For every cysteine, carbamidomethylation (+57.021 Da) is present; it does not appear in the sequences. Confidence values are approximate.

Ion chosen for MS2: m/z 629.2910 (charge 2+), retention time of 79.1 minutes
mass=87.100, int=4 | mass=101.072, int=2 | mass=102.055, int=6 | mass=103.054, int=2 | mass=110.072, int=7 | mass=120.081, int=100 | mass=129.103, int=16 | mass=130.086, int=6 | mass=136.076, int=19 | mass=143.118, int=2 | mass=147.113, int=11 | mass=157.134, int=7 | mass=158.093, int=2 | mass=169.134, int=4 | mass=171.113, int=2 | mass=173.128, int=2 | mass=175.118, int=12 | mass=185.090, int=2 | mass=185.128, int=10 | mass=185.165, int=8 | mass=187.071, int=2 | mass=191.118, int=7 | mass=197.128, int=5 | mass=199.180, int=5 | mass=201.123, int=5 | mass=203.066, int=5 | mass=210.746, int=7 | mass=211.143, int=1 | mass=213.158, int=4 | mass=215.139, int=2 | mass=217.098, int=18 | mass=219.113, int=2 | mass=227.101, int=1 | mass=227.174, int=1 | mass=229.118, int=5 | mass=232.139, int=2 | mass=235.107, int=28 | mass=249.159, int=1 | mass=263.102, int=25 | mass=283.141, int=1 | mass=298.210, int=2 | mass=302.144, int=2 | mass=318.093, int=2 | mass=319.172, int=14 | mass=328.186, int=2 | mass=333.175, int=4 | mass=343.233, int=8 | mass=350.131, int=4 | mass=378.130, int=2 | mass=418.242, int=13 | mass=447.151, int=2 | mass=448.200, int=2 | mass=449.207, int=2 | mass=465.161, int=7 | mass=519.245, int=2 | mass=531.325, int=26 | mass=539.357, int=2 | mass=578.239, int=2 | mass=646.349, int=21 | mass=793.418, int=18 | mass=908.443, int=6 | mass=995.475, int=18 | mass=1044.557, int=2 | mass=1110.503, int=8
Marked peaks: 175.12 (y1 +R), 232.14 (y2 +G), 319.17 (y3 +S), 418.24 (y4 +V), 531.33 (y5 +L), 646.35 (y6 +D), 793.42 (y7 +F), 908.44 (y8 +D), 995.48 (y9 +S), 1110.50 (y10 +D), 263.10 (b2 +FD), 350.13 (b3 +S), 465.16 (b4 +D), 158.09 (y1-NH3), 302.14 (y3-NH3), 447.15 (b4-H2O), 235.11 (a2), 185.17 (internal LV-CO), 201.12 (internal DL-CO), 203.07 (internal DS), 213.16 (internal LV), 229.12 (internal DL), 318.09 (internal DSD), 328.19 (internal DLV), 378.13 (internal DFD), 120.08 (imm F)
Best hit: FDSDFDLVSGR, 99%
Formula: C55H80N14O20
Backbone bonds with an ion: 10 of 10

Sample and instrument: Protease for the digest: trypsin. Data were collected on Q Exactive HF.